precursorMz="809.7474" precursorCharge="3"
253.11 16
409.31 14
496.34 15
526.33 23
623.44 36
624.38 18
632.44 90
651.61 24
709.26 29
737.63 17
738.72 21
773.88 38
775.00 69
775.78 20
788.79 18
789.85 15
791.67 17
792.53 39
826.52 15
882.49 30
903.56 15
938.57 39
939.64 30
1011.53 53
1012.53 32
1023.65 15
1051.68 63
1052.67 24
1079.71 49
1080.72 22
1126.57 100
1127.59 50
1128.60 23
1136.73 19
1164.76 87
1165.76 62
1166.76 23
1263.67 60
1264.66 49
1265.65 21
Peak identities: y3 at 409.31 | y5 at 623.44 | y7 at 882.49 | y8 at 1011.53 | y9 at 1126.57 | y10 at 1263.67 | y10^2 at 632.44 | y18^2 at 1079.71 | b4 at 496.34 | b6 at 737.63 | b8 at 938.57 | b9 at 1051.68 | b9^2 at 526.33 | b10 at 1164.76 | b11^2 at 651.61 | b12^2 at 709.26 | b13^2 at 773.88 | a9 at 1023.65 | b8 isotope at 939.64 | y8 isotope at 1012.53 | b9 isotope at 1052.67 | y9 isotope at 1127.59 | b10 isotope at 1165.76 | y10 isotope at 1264.66
Peptide: LRPEQLSNIIHDESD(+57.02)TISFR (65%); else LRPEQLSNIIHDE(+57.02)SDTISFR (5%)

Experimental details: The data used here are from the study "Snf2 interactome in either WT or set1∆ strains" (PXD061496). organism=Saccharomyces cerevisiae. Experimental condition: material: Snf2-GFP affinity purification; extract: GFP nanobody pull-down, in-gel trypsin digest. Digestion of the proteins employed trypsin. The data come from Orbitrap Fusion. Fragment m/z values are accurate only to about 0.5.